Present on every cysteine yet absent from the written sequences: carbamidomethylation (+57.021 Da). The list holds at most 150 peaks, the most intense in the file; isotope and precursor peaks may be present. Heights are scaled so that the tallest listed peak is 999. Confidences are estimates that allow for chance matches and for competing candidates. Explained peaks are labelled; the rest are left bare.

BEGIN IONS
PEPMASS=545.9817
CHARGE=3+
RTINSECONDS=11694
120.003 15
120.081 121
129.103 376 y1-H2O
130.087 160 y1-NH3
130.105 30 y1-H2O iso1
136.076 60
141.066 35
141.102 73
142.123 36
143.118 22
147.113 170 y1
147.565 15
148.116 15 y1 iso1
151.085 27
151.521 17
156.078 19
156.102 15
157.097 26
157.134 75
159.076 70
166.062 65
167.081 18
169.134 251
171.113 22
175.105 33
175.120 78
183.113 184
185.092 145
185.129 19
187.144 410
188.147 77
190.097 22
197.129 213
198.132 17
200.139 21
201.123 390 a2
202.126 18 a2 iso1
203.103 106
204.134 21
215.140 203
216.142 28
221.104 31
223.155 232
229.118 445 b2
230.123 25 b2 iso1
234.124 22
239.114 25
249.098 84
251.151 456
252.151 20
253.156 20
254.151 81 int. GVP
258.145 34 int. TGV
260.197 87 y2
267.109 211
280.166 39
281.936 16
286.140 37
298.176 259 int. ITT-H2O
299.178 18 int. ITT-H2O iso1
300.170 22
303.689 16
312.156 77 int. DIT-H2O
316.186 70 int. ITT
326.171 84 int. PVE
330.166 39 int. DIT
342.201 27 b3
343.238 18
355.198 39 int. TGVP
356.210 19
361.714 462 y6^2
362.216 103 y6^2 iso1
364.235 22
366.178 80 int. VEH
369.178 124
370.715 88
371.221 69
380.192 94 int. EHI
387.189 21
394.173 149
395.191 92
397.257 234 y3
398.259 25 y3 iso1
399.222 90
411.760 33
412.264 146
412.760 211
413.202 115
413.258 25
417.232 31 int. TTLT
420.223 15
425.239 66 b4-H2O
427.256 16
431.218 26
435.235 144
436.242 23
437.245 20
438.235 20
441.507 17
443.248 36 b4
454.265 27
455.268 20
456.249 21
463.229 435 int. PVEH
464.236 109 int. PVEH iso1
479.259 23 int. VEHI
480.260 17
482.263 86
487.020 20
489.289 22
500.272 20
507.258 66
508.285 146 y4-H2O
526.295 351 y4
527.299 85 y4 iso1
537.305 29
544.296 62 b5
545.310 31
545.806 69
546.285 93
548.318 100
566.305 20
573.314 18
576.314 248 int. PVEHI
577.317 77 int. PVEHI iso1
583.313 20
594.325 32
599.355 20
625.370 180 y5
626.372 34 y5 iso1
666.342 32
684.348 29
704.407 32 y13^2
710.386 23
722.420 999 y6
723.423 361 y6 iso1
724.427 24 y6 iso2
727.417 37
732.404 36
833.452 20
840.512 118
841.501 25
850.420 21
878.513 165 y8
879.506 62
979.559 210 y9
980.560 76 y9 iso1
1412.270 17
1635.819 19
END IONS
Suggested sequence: LDITTLTGVPVEHIK (99%)
Modified residues: none | Precursor mass error: -0.6 ppm | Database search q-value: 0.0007 | Organism: Felis catus

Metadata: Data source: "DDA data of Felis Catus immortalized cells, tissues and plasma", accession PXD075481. Material from Felis catus was analysed. Resource study building a PeptideAtlas of the domestic cat proteome from immortalized feline cell lines, several tissues and serum using DDA proteomics. Tissues come from a single healthy cat, acquired as technical replicate runs; the aim is identification coverage, not comparison between groups. The sample: material: brain tissue; health: healthy. Proteins were subjected to digestion with trypsin. Instrument used: Q Exactive HF. Fragmentation used: HCD.